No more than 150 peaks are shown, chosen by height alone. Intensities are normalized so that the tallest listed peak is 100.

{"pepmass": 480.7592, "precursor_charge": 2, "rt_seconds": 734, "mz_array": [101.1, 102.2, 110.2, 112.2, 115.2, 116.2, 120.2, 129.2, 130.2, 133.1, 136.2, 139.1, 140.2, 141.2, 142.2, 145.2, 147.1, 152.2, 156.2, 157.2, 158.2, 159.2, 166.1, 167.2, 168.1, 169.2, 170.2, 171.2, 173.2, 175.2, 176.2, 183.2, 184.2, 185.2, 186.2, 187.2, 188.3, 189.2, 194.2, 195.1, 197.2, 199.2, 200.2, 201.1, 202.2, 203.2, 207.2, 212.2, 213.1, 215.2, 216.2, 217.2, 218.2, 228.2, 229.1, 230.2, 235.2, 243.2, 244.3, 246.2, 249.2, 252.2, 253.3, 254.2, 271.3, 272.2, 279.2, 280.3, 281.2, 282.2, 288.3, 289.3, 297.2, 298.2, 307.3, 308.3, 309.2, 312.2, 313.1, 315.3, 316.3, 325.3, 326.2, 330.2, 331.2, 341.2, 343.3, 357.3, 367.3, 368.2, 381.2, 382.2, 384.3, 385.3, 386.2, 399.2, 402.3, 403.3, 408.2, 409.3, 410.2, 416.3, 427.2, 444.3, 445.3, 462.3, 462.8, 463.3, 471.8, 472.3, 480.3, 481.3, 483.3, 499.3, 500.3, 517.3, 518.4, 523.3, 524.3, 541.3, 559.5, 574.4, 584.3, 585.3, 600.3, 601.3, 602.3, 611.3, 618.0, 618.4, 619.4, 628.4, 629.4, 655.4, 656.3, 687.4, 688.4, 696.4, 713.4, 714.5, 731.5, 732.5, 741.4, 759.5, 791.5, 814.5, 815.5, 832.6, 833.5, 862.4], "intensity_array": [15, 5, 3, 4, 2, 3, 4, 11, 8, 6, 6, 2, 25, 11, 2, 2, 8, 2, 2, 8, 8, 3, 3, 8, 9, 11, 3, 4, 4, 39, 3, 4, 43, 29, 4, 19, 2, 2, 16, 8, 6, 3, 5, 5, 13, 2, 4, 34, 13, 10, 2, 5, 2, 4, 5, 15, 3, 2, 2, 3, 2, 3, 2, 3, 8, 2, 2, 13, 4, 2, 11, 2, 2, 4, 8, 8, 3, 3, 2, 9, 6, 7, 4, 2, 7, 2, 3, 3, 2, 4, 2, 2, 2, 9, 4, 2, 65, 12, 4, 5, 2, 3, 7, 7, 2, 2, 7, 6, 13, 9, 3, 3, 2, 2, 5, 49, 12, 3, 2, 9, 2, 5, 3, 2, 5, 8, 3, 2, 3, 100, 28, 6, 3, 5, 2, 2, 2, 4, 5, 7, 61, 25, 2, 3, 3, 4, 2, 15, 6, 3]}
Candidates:
1. QTLTDNLR, confident, 99%
Molecular formula: C39H69N13O15
Explained intensity: 50%
Cleavages seen: 7 of 7
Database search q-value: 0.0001
Protein match: Aspartate aminotransferase (412675, A0A7M7R6C8)
Residues: 355-362
Species: Apis mellifera
Observed mass: 959.504 Da
Residues whose order the peaks leave open: none
Assignments:
101.1: a1
157.2: y1-H2O
175.2: y1
202.2: a2
212.2: b2-H2O
230.2: b2
271.3: y2-NH3
288.3: y2
315.3: a3
325.3: b3-H2O
343.3: b3
385.3: y3-NH3
402.3: y3
403.3: y3 M+1
444.3: b4
445.3: b4 M+1
471.8: precursor-H2O++
517.3: y4
518.4: y4 M+1
541.3: b5-H2O
600.3: y5-H2O
618.4: y5
619.4: y5 M+1
655.4: b6-H2O
713.4: y6-H2O
731.5: y6
732.5: y6 M+1
814.5: y7-H2O
832.6: y7
833.5: y7 M+1

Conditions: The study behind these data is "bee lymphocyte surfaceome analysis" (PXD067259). In terms of species, the sample is from Apis mellifera. Experimental condition: material: hemocytes; extract: cell-surface tryptic shaving peptides. Digestion enzyme: trypsin. The measurements used Orbitrap Exploris 240 as the mass spectrometer and HCD for fragmentation. MS2 resolution: low (0.5 m/z tolerance).